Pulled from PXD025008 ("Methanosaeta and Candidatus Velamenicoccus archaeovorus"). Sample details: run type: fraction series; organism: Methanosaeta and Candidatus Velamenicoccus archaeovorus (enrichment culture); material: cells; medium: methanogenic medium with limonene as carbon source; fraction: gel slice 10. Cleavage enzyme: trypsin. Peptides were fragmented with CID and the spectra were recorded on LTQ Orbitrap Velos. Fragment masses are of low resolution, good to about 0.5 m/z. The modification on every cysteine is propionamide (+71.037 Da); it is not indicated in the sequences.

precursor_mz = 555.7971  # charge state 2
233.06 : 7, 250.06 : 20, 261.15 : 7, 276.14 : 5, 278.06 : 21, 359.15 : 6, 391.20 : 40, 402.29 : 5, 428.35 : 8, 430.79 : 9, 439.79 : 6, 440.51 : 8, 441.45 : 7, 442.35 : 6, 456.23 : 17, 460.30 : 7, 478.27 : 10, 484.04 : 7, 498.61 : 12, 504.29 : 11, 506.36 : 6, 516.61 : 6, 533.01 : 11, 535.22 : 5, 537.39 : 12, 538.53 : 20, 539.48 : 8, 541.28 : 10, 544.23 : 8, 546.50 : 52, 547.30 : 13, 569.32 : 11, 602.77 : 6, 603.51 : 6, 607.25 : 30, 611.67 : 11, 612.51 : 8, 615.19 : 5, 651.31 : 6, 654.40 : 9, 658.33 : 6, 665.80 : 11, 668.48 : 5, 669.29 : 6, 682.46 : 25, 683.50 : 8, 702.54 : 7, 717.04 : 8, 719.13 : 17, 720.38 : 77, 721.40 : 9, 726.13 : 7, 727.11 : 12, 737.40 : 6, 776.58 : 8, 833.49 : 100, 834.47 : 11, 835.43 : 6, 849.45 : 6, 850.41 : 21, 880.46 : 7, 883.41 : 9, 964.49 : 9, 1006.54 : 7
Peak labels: {"y2 +EK": 276.14, "y4 +AL": 460.30, "y5 +M(+15.99)": 607.25, "y6 +I": 720.38, "y7 +L": 833.49, "b2 +NY": 278.06, "b3 +L": 391.20, "b4 +I": 504.29, "b5 +M(+15.99)": 651.31, "b7 +AL": 835.43, "b8 +E": 964.49, "b2-NH3": 261.15, "a2": 250.06, "prec-H2O 2+": 546.50, "y6 M+1": 721.40, "y7 M+1": 834.47}
Peptide call: NYLIM(+15.99)ALEK (0.99)
Modifications: oxidation on M5 | Theoretical neutral mass: 1109.5791 Da | Explained intensity: 48% | Cleavages seen: 6 of 8 | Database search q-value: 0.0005